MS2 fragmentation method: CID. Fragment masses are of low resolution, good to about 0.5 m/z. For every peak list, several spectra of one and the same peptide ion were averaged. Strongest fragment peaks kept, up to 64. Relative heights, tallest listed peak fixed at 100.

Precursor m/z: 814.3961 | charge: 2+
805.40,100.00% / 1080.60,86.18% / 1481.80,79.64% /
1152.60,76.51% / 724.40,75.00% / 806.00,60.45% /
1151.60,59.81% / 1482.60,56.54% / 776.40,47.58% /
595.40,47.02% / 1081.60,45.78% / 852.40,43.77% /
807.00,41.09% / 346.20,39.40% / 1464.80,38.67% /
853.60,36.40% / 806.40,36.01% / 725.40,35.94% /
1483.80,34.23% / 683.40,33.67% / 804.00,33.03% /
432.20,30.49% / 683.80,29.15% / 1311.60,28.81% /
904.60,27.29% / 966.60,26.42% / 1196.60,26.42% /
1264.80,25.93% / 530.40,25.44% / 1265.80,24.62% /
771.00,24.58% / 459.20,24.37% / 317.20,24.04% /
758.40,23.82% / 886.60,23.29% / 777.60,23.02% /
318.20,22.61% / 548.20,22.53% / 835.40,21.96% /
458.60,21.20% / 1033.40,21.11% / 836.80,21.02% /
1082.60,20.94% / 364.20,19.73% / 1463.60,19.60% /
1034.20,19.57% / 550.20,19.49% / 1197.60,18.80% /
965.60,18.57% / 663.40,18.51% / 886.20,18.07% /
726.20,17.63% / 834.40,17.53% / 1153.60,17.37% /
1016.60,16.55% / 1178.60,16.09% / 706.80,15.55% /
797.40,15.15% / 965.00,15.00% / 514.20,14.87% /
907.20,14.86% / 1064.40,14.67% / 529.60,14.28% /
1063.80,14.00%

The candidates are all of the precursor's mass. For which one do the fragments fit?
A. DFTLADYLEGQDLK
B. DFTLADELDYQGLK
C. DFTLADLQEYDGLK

C. A count of matched b and y ions gives 9 for A, 12 for B and 19 for C.

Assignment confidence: near certain
Assigned peaks:
317.20  y3
346.20  b3-H2O
364.20  b3
432.20  y4
459.20  b4-H2O
530.40  b5-H2O
548.20  b5
595.40  y5
663.40  b6
683.40  y12(2+)
724.40  y6
725.40  y6 iso1
758.40  b7-H2O
776.40  b7
777.60  b7 iso1
805.40  precursor-H2O(2+)
834.40  y7-H2O
835.40  y7-NH3
852.40  y7
904.60  b8
965.60  y8
1033.40  b9
1080.60  y9
1081.60  y9 iso1
1151.60  y10
1178.60  b10-H2O
1196.60  b10
1197.60  b10 iso1
1264.80  y11
1265.80  y11 iso1
1311.60  b11
1481.80  b13